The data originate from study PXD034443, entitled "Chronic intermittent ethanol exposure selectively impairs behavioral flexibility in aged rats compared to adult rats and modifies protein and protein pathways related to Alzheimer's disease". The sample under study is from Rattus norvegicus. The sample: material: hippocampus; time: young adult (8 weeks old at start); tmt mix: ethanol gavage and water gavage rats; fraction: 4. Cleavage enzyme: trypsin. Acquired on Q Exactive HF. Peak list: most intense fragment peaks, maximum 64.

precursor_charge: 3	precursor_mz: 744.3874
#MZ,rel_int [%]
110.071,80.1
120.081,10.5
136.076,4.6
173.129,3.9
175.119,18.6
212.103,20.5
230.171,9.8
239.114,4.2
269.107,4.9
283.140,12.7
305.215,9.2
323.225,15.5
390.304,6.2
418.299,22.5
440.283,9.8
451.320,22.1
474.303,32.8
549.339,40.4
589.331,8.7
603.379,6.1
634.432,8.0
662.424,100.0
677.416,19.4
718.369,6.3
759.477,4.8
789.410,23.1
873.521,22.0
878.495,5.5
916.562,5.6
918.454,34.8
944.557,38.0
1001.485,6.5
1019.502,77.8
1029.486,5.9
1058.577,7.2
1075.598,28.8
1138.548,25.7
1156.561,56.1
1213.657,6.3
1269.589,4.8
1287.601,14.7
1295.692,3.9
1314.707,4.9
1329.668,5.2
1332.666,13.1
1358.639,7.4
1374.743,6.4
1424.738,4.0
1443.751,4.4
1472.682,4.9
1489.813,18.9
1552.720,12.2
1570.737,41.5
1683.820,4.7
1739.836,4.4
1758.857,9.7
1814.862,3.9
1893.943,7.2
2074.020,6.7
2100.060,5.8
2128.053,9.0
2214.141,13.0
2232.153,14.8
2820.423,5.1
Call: (tmtpro)-IMLPNAMHTEAEDVSLR
Match confidence: near certain, 99%
PTMs: a TMTpro tag on the N-terminus
Chemical formula: C89[13C]7H160N24[15N]2O30S2
Cleavages seen: 14 of 16
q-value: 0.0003
Labelled peaks:
m/z 662.424: b3
m/z 110.071: imm. H
m/z 1019.502: y9
m/z 1156.561: y10
m/z 549.339: b2
m/z 944.557: b6
m/z 918.454: y8
m/z 474.303: y4
m/z 1075.598: b7
m/z 1138.548: y10-H2O
m/z 789.410: y7
m/z 418.299: b1
m/z 873.521: b5
m/z 212.103: internal-PN
m/z 175.119: y1
m/z 1287.601: y11
m/z 283.140: internal-PNA
m/z 1552.720: y14-NH3
m/z 305.215: whole tag
m/z 589.331: y5
m/z 634.432: a3
m/z 1358.639: y12
m/z 1058.577: b7-NH3
m/z 1001.485: y9-H2O
m/z 718.369: y6
m/z 390.304: a1
m/z 916.562: a6
m/z 269.107: internal-MH
m/z 1472.682: y13
m/z 1269.589: y11-H2O
m/z 759.477: b4
m/z 1739.836: b13-H2O
m/z 239.114: internal-HT
m/z 1424.738: b10-H2O
m/z 1295.692: b9-H2O